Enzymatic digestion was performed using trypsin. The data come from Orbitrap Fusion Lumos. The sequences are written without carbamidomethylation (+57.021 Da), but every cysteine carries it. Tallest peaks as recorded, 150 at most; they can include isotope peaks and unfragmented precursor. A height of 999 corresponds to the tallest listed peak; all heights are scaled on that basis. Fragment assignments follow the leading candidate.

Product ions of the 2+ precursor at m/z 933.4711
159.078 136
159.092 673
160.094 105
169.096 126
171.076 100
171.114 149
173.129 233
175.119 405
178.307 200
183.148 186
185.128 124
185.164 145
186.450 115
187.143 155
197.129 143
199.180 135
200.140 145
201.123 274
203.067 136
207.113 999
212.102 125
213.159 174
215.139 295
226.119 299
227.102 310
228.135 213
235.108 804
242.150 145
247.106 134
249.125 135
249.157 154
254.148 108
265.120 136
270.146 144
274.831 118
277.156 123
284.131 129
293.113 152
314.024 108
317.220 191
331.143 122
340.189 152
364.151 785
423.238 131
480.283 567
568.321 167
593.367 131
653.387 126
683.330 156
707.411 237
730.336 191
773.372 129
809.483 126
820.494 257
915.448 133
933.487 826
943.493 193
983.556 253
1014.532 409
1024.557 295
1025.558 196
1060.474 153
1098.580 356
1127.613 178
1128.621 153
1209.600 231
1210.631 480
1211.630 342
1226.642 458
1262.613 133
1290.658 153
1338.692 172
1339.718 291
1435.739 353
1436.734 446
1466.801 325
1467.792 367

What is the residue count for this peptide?
Residue count: 15.

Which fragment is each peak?
y_3 +GLK: 317.220
y_4 +Y: 480.283
y_5 +I: 593.367
y_6 +N: 707.411
y_7 +I: 820.494
y_8 +Y: 983.556
y_9 +D: 1098.580
y_10 +Q: 1226.642
y_11 +I: 1339.718
b_2 +SF: 235.108
b_3 +E: 364.151
a_2: 207.113

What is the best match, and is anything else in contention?
SFEYIQDYINIYGLK - near certain
Further peaks fit a co-eluting peptide: DSLNPQWNTGALFFVR, 2+, precursor 932.97. Ions: y_1 175.119, b_2 203.067, y_4 568.321, y_9 1024.557, y_10 1210.631, y_11 1338.692